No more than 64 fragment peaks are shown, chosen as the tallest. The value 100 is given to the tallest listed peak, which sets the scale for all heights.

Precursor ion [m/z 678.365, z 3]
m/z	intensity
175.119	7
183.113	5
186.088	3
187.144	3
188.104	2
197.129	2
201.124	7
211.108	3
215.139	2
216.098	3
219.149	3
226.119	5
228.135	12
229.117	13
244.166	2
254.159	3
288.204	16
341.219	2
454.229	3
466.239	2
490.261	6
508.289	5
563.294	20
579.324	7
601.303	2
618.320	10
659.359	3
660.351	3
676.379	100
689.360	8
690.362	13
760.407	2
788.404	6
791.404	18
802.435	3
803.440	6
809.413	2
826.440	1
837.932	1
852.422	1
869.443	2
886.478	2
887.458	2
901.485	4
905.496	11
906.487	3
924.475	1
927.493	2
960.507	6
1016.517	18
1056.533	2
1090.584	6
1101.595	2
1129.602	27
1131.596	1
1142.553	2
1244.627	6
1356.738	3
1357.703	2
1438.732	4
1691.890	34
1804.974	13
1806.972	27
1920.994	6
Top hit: IDLPRPPDPQLDPAGYLR
Posterior probability: 99%
Runners-up: none
Mods: none; Formula: C92H145N25O27; Bonds covered: 12 of 17; Observed mass: 2032.073 Da
Ions assigned:
175.119	y1+
201.124	a2+
211.108	b2-H2O+
226.119	int. PQ
229.117	b2+
254.159	int. PR
288.204	y2+
454.229	int. DPQL
466.239	int. RPPD
508.289	y4+
563.294	int. PRPPD
579.324	y5+
660.351	int. PRPPDP
676.379	y6+
791.404	y7+
837.932	y15-NH3++
886.478	b8-H2O+
887.458	b8-NH3+
960.507	y17++
1129.602	b10+
1244.627	y11+
1357.703	b12+
1438.732	y13+
1691.890	y15+
1804.974	y16+

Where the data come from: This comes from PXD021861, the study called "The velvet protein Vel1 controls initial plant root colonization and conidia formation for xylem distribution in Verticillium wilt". Sample from Verticillium dahliae JR2. Experimental condition: strain: JR2; material: mycelium; medium: potato dextrose medium; time: 72 h growth; extract: GFP-Trap affinity pull-down. Cleaved with trypsin. Spectra were acquired on Q Exactive HF. Note that fragments of known charge are reported as if singly charged.